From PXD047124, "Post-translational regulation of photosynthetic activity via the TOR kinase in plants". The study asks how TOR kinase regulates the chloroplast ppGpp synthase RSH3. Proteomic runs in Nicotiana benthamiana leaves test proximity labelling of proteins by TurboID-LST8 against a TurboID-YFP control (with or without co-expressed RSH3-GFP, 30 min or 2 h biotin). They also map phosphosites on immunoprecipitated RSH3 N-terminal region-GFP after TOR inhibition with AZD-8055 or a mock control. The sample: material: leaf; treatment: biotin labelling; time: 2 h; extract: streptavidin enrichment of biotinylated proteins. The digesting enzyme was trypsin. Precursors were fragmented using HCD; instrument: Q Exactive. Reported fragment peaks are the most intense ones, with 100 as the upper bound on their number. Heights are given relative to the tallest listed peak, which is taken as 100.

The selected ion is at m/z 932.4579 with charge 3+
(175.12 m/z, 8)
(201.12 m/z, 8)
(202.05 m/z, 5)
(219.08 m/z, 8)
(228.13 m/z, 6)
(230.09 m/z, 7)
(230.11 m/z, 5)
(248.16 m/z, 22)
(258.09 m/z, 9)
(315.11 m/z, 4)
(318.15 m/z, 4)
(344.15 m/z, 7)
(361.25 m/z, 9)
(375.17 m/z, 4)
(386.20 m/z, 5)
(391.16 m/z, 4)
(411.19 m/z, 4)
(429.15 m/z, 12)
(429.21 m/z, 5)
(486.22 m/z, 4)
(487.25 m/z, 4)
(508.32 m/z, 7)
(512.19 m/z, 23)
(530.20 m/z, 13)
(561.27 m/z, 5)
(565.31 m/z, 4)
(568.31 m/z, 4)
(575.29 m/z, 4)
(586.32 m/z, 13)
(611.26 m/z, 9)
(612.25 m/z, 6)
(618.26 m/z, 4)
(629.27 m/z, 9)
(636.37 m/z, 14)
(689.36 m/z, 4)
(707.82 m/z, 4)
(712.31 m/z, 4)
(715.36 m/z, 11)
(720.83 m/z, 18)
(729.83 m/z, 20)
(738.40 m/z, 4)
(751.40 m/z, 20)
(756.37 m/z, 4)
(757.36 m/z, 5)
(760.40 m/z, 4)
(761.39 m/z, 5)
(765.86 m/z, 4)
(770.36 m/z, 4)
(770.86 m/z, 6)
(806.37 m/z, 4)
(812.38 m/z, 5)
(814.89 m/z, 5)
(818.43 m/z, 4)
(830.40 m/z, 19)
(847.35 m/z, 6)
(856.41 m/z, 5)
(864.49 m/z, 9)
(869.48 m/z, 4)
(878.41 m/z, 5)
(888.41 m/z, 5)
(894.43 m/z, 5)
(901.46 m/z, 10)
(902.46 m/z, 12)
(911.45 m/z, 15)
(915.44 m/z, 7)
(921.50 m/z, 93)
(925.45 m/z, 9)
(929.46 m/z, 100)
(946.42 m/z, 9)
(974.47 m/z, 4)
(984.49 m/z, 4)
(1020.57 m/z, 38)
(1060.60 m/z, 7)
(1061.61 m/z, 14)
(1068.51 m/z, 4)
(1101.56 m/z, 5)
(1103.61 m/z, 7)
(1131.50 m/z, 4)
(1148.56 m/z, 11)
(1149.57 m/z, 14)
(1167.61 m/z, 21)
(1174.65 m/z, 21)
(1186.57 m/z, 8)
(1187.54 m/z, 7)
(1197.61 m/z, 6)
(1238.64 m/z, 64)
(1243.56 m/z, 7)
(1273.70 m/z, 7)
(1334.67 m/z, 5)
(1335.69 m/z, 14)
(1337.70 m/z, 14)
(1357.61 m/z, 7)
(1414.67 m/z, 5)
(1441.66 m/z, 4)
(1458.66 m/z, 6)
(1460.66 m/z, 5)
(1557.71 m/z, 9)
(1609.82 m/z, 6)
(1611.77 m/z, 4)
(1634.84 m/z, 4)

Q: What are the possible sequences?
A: KQETVEDVPC(+57.02)GNTVAM(+15.99)VGLDQFITK (confidence 99%)

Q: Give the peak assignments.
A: internal TV at 201.12; internal AM(+15.99) at 219.08; internal PC(+57.02)-28 at 230.09; y2 at 248.16; internal PC(+57.02) at 258.09; internal PC(+57.02)G at 315.11; internal VAM(+15.99) at 318.15; internal VED at 344.15; y3 at 361.25; internal AM(+15.99)VG at 375.17; b3 at 386.20; internal DQF at 391.16; internal PC(+57.02)GN at 429.15; b4 at 487.25; y4 at 508.32; internal PC(+57.02)GNT at 530.20; b5-18 at 568.31; b5 at 586.32; internal PC(+57.02)GNTV at 629.27; y5 at 636.37; b6 at 715.36; b13-18^2+ at 720.83; b13^2+ at 729.83; y6 at 751.40; b14-18^2+ at 770.36; b14-17^2+ at 770.86; b15-17^2+ at 806.37; b7-18 at 812.38; b15^2+ at 814.89; b7 at 830.40; y7 at 864.49; b16^2+ at 888.41; a8 at 901.46; b8-18 at 911.45; y8 at 921.50; y17-17^2+ at 925.45; b8 at 929.46; y18-18^2+ at 974.47; y9 at 1020.57; y10-64 at 1103.61; y10-18 at 1149.57; y10 at 1167.61; y11-64 at 1174.65; y11 at 1238.64; b11 at 1243.56; y12 at 1337.70; b12 at 1357.61; b13 at 1458.66; b14 at 1557.71; y15 at 1609.82